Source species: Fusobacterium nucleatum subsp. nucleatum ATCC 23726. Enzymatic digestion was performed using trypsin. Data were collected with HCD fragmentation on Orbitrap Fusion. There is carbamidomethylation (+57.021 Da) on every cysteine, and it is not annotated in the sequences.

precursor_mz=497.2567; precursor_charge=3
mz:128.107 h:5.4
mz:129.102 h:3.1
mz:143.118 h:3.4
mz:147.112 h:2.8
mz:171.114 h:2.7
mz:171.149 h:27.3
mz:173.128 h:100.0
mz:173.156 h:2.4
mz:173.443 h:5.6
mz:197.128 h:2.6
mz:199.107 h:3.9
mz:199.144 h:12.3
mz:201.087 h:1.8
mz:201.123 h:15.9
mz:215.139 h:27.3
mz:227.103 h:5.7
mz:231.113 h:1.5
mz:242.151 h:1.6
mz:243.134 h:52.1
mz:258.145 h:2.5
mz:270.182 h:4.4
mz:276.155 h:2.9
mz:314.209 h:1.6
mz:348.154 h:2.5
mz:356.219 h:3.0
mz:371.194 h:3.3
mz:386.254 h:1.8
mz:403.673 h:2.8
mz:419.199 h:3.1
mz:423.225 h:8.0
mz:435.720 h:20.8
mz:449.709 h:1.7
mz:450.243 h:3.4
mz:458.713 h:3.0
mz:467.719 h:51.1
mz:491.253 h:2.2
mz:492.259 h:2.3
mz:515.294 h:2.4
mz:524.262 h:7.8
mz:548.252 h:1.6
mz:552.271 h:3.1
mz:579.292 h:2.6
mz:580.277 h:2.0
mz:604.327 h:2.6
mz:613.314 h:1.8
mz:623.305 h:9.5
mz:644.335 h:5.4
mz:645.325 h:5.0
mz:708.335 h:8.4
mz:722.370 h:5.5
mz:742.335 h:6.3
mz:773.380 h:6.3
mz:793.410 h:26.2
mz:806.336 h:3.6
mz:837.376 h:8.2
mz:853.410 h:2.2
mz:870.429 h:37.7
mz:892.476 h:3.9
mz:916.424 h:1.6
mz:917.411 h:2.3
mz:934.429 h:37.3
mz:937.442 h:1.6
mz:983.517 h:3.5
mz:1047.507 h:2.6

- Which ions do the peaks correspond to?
  y1 +K: 147.112
y3 +M[+15.9949]R: 450.243
y4 +E: 579.292
y5 +E: 708.335
y6 +E: 837.376
y7 +P: 934.429
y7++: 467.719
y8 +I: 1047.507
y8++: 524.262
y10++ +LE: 645.325
b2 +SI: 201.123
b3 +L: 314.209
y1-H2O: 129.102
y3-CH4SO: 386.254
y4-CH4SO: 515.294
y5-CH4SO: 644.335
y6-CH4SO: 773.380
y7-CH4SO: 870.429
y7-H2O: 916.424
y7-NH3: 917.411
y7-CH4SO++: 435.720
y7-H2O++: 458.713
y8-CH4SO: 983.517
y8-CH4SO++: 492.259
y9-NH3++: 580.277
a2: 173.128
prec-H2O+++: 491.253
internal PE-CO: 199.107
internal LE-CO: 215.139
internal PE: 227.103
internal LE: 243.134
internal ILE: 356.219

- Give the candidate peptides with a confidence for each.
  SILEIPEEEM[+15.9949]RK [secure]
Likely also present: VVAVAEFEK, charge 2, m/z 496.28; its peaks: b2 199.144, b3 270.182, y2 276.155, y3 423.225, y5 623.305, y6 722.370, y7 793.410, y8 892.476